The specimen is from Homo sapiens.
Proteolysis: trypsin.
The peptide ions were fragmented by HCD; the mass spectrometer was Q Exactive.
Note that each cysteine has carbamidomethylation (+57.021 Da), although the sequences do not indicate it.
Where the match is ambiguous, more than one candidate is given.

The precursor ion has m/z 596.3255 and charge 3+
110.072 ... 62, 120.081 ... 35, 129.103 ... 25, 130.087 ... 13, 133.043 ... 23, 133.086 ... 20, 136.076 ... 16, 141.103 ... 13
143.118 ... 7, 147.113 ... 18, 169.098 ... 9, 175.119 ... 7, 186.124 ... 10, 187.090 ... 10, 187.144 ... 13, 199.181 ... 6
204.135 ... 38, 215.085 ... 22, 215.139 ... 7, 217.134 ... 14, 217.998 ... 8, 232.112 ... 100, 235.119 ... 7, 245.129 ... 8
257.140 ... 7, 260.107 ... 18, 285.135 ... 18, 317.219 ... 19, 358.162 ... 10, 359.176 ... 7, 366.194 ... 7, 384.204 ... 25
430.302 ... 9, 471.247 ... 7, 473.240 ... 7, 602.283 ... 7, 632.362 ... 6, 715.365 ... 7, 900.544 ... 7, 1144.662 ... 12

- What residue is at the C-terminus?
  Lysine, i.e. K.

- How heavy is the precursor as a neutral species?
  1785.955 Da, found by subtracting 1.00728 from the m/z and multiplying the difference by 3.

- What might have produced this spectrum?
  CVVFHPFLDEILIGK
Estimated probability: 99%

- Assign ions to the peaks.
  147.113 [y1], 204.135 [y2], 317.219 [y3], 430.302 [y4], 900.544 [y8], 1144.662 [y10], 260.107 [b2], 359.176 [b3], 129.103 [y1-H2O], 130.087 [y1-NH3], 186.124 [y2-H2O], 632.362 [y11-H2O²⁺], 133.043 [a1], 232.112 [a2], 217.134 [int PF-CO], 235.119 [int HP], 245.129 [int PF], 257.140 [int FH-CO], 285.135 [int FH], 358.162 [int LDE], 384.204 [int VFH], 471.247 [int LDEI], 473.240 [int PFLD], 602.283 [int PFLDE], 715.365 [int PFLDEI], 110.072 [imm H], 120.081 [imm F]

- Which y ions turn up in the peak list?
  y1, y2, y3, y4, y8 and y10.

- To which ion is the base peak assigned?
  Assignment for m/z 232.112: a2, i.e. the first 2 residues (CV), charge 1+, minus CO.

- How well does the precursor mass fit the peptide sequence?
  Expected m/z 596.3235; deviation +3.3 ppm.